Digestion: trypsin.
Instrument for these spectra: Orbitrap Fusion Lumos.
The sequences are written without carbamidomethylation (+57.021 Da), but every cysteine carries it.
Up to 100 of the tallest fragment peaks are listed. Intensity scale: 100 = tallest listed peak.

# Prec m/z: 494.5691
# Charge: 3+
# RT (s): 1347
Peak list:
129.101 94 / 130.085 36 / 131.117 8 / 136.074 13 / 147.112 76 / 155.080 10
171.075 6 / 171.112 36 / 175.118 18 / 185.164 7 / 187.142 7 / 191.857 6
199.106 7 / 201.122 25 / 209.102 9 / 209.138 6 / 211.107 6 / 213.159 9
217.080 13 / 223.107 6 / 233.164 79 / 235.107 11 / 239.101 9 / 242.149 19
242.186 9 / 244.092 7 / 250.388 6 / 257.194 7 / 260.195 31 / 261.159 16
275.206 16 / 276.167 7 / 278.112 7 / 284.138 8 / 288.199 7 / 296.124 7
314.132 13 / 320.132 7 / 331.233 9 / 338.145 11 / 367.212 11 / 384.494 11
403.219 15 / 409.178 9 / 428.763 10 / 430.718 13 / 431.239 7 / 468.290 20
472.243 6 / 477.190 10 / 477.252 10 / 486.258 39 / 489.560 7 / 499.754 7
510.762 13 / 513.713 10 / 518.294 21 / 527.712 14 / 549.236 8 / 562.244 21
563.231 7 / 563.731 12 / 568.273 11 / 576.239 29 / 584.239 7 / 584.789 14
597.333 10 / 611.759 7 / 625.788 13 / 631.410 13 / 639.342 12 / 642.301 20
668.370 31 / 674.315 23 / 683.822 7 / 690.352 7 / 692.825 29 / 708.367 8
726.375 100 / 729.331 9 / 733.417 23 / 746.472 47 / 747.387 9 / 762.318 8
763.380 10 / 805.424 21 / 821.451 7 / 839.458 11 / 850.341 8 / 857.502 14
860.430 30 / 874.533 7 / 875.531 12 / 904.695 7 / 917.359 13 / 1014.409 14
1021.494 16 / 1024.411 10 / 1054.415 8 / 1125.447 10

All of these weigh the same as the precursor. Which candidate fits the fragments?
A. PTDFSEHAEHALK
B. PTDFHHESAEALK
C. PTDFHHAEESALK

Candidate A. Tally of matched b and y ions: 17 for A, 12 for B and 12 for C.

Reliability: 0.99
Assigned peaks:
- 129.101: y1-H2O
- 130.085: y1-NH3
- 147.112: y1
- 171.112: a2
- 199.106: b2
- 242.186: y2-H2O
- 260.195: y2
- 296.124: b3-H2O
- 314.132: b3
- 320.132: internal EHA-H2O
- 331.233: y3
- 338.145: internal EHA
- 403.219: y7 2+
- 409.178: internal AEHA
- 468.290: y4
- 576.239: b10 2+
- 584.789: y10 2+
- 597.333: y5
- 611.759: b11 2+
- 642.301: y11 2+
- 668.370: y6
- 683.822: y12-H2O 2+
- 692.825: y12 2+
- 805.424: y7
- 1014.409: b9
- 1021.494: y9